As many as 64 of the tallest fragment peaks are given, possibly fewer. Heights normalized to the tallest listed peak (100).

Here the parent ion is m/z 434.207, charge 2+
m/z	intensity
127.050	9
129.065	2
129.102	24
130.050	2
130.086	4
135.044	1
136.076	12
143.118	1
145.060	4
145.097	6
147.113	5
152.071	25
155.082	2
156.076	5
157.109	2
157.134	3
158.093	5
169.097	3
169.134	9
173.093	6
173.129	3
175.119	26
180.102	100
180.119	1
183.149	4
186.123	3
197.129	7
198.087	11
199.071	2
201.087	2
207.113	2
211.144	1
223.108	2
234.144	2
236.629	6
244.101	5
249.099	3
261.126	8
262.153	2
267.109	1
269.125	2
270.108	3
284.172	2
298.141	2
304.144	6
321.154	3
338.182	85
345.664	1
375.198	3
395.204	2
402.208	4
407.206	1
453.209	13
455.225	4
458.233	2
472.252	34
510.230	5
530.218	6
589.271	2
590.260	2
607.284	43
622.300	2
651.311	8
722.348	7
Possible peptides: {"LM[+15.9949]PGDYR": 0.99}
Mods: oxidation on M2 | Theoretical neutral mass: 866.3956 Da | Explained intensity: 40% | Protein match: Gamma-crystallin D (CRYGD, P07320) | Protein positions: 146-152 | Protein's organism: Homo sapiens
Peak assignments: {"y_2": 338.182, "y_5": 607.284, "y_1": 175.119, "y_3": 453.209, "Y immonium": 136.076, "b_2": 261.126, "b_2-CH4SO": 197.129, "y_5²⁺": 304.144, "y_4": 510.230, "y_1-NH3": 158.093, "prec-CH4SO²⁺": 402.208, "y_2-NH3": 321.154, "internal PGD": 270.108, "y_5-NH3": 590.260, "y_1-H2O": 157.109, "y_5-H2O": 589.271}

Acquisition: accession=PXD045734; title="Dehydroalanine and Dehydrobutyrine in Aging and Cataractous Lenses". The sample is from Homo sapiens. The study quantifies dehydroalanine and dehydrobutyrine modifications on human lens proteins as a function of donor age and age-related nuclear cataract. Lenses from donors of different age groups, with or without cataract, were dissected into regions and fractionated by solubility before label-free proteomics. Experimental condition: material: lens fiber cells; extract: urea-insoluble fraction; lens region: inner nucleus. The protein sample was treated with trypsin for digestion. Instrument and fragmentation method: Q Exactive, HCD.